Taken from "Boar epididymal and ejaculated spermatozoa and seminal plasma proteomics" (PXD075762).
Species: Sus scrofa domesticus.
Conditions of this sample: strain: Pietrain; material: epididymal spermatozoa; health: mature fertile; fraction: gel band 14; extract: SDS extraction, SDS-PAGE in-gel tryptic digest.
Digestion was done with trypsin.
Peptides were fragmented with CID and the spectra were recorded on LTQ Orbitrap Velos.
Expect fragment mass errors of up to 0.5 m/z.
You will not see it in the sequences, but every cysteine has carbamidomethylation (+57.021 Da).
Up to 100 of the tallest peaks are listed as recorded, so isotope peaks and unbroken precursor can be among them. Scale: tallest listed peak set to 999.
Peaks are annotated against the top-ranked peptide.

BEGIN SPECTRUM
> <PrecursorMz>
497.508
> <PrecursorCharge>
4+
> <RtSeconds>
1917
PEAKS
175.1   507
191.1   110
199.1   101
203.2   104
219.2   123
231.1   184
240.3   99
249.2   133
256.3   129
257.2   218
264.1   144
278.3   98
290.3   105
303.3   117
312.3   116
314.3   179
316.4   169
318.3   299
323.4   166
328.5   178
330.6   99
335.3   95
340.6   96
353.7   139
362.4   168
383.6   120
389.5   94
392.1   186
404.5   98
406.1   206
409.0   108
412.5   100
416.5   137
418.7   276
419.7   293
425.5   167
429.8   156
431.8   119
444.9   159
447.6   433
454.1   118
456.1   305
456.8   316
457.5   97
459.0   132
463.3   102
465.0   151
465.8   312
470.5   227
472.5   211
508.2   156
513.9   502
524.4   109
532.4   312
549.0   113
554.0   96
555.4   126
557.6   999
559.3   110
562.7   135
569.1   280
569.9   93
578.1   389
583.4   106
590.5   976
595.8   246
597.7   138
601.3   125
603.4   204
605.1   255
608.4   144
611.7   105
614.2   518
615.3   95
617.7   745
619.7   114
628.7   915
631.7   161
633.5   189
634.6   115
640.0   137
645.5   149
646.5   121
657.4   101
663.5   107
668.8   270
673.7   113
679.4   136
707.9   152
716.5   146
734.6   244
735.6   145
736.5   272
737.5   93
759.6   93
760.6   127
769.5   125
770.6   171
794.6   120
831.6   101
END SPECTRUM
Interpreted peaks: y1+ (175.1), y4+ (532.4), y5+ (645.5), y9++ (578.1), y10++ (628.7), y12++ (734.6), y14+++ (557.6), y15+++ (590.5), y16+++ (614.2), b2+ (219.2), b3+ (318.3), b6+ (633.5), b11++ (603.4), y2+ or a3+ (290.3), y8++ or y13+++ (513.9)
Call: M(+15.99)AVMALVTKDEHLNKDR
Match confidence: about even
Runners-up: MAVM(+15.99)ALVTKDEHLNKDR [less likely]
The doubt is over which residue is modified.
Precursor neutral mass: 1986.003 Da